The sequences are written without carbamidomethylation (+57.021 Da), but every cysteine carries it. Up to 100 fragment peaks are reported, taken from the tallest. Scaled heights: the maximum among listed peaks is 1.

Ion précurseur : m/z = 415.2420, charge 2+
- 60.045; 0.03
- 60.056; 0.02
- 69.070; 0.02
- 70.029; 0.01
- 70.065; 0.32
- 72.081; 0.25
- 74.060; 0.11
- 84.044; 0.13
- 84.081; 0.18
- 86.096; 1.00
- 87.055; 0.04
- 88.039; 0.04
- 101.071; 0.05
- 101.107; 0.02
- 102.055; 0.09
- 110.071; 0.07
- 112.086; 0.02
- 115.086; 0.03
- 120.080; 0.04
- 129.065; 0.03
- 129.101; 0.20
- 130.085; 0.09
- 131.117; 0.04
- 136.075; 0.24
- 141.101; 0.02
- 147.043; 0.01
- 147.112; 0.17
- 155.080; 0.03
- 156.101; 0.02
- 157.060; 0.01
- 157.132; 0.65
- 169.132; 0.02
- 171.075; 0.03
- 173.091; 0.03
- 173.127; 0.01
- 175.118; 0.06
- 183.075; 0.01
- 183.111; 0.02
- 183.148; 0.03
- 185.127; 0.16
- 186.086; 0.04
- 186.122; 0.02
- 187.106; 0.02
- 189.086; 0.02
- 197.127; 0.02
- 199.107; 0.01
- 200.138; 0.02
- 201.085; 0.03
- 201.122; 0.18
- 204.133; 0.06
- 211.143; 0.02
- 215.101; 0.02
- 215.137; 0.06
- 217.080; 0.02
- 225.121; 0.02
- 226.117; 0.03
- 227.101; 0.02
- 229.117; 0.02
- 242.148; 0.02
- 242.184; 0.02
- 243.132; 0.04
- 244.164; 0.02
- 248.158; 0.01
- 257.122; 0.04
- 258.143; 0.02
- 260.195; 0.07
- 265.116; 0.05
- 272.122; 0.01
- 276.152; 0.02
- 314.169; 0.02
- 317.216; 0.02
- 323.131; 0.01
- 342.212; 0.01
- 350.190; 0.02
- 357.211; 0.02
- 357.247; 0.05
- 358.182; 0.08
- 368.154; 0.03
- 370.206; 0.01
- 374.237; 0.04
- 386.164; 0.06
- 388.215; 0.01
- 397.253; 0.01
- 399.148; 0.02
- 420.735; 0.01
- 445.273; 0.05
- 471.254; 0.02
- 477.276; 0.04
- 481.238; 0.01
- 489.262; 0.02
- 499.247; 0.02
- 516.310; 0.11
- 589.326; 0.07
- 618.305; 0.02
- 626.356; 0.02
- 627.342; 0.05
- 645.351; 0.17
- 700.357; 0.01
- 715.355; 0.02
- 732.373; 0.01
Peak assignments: 84.044 Imm-E-H2O, 84.081 Imm-K-NH3, 86.096 Imm-L/I, 87.055 Imm-N, 101.107 Imm-K, 102.055 Imm-E, 129.101 y1-H2O, 130.085 y1-NH3, 147.112 y1, 157.132 a2, 173.091 internal EA-CO, 183.075 internal EA-H2O, 185.127 b2, 186.086 internal AN, 201.085 internal EA, 215.137 internal LE-CO, 225.121 internal LE-H2O, 242.184 y2-H2O, 243.132 internal LE, 257.122 internal AAN, 260.195 y2, 272.122 internal EAA, 314.169 b3, 357.211 y3-NH3, 370.206 internal AANI, 374.237 y3, 386.164 internal EAAN, 445.273 y4, 516.310 y5, 627.342 y6-H2O, 645.351 y6
First choice: ALEAANIK
ID confidence: secure
Modified residues: none
Monoisotopic mass: 828.4705 Da
Mass error: -1.3 ppm
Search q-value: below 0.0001

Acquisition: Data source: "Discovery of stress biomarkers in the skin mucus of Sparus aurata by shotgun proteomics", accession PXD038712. The biological source of the sample is Sparus aurata. The protein sample was treated with trypsin for digestion. Data acquired on Q Exactive.